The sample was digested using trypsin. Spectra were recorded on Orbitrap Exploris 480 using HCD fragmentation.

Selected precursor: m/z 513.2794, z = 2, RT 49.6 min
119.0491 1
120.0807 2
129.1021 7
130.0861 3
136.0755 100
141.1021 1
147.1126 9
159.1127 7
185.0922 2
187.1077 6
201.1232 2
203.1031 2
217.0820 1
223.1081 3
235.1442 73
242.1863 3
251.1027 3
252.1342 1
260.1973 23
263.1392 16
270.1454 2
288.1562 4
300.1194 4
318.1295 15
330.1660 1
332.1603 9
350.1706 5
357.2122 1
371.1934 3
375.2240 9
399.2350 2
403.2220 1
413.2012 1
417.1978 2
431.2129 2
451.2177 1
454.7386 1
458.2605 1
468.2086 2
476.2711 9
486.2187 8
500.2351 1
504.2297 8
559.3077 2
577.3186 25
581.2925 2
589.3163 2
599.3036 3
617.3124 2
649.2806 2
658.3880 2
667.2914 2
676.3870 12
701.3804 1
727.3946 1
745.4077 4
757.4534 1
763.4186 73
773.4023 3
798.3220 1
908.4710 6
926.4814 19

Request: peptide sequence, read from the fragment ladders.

The 2+ precursor ion, m/z 513.2794, has neutral mass 1024.544 Da.

The y ladder begins at 19.018 (water plus a proton) and is read from the C-terminus:
y1 147.1126: +128.0948 = K
y2 260.1973: +113.0847 = L/I
y3 375.2240: +115.0267 = D
y4 476.2711: +101.0471 = T
y5 577.3186: +101.0475 = T
y6 676.3870: +99.0684 = V
y7 763.4186: +87.0316 = S
y8 926.4814: +163.0628 = Y
The last y ion falls 99.07 short of MH+, which corresponds to V

With a proton (1.007) as the starting point, the b ladder from the N-terminus reads:
b2 263.1392: +262.1319 = a gap (could be V + Y, in either order)
b3 350.1706: +87.0314 = S

The matching sequence is VYSVTTDLK, which has a calculated mass of 1024.544 Da. The steps do not tell L from I, so the letters chosen there are not shown by the ladders.

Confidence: 99%
Labelled peaks: 147.1126 y1; 260.1973 y2; 375.2240 y3; 476.2711 y4; 577.3186 y5; 676.3870 y6; 763.4186 y7; 926.4814 y8; 263.1392 b2; 350.1706 b3; 129.1021 y1-H2O; 130.0861 y1-NH3; 242.1863 y2-H2O; 357.2122 y3-H2O; 458.2605 y4-H2O; 559.3077 y5-H2O; 745.4077 y7-H2O; 908.4710 y8-H2O; 454.7386 y8-H2O^2; 332.1603 b3-H2O; 235.1442 a2; 159.1127 internal SV-CO; 185.0922 internal TT-H2O; 187.1077 internal SV; 201.1232 internal VT; 203.1031 internal TT; 217.0820 internal TD; 223.1081 internal YS-CO; 251.1027 internal YS; 270.1454 internal SVT-H2O; 288.1562 internal SVT; 300.1194 internal TTD-H2O; 318.1295 internal TTD; 330.1660 internal TDL; 417.1978 internal VTTD; 431.2129 internal TTDL; 451.2177 internal YSVT; 136.0755 imm. Y